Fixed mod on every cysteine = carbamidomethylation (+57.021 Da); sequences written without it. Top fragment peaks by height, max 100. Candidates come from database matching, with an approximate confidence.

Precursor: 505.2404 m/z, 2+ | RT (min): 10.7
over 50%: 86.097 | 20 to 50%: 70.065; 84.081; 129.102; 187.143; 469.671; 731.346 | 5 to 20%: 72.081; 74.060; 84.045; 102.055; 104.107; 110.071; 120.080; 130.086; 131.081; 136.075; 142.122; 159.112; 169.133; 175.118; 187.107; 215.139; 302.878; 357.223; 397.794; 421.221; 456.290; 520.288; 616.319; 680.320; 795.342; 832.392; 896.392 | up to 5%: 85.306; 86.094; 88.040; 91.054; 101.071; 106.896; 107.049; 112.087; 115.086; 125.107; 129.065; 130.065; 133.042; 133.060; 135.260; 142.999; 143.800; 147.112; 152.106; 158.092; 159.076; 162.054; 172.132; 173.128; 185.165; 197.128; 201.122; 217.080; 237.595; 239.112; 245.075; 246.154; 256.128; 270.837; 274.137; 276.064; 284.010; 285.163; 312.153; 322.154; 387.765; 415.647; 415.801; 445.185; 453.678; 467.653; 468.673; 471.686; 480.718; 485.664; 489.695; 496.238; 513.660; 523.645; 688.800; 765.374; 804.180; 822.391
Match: LTDCVVM(+15.99)R - firm
Theoretical neutral mass: 1008.4732 Da; Error: -6.9 ppm; Explained intensity: 46%; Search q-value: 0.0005; Observed mass: 1008.466 Da
Interpreted peaks:
y1: 175.118
y2: 322.154
y3: 421.221
y4: 520.288
y5: 680.320
y6: 795.342
y7: 896.392
b2: 215.139
y1-NH3: 158.092
y3-CH4SO: 357.223
y4-CH4SO: 456.290
y5-CH4SO: 616.319
y6-CH4SO: 731.346
y7-CH4SO: 832.392
b2-H2O: 197.128
b3-H2O: 312.153
a2: 187.143
precursor-H2O^2: 496.238
Imm-V: 72.081
Imm-T: 74.060
Imm-L/I: 86.097
Imm-D: 88.040
Imm-R-NH3: 112.087
Imm-C(cam): 133.042

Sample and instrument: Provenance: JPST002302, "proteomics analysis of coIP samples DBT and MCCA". In terms of species, the sample is from Mus musculus. The sample: treatment: anti-DBT antibody pull-down. Protein cleavage by trypsin. The instrument in this experiment was Q Exactive; ions were fragmented by HCD.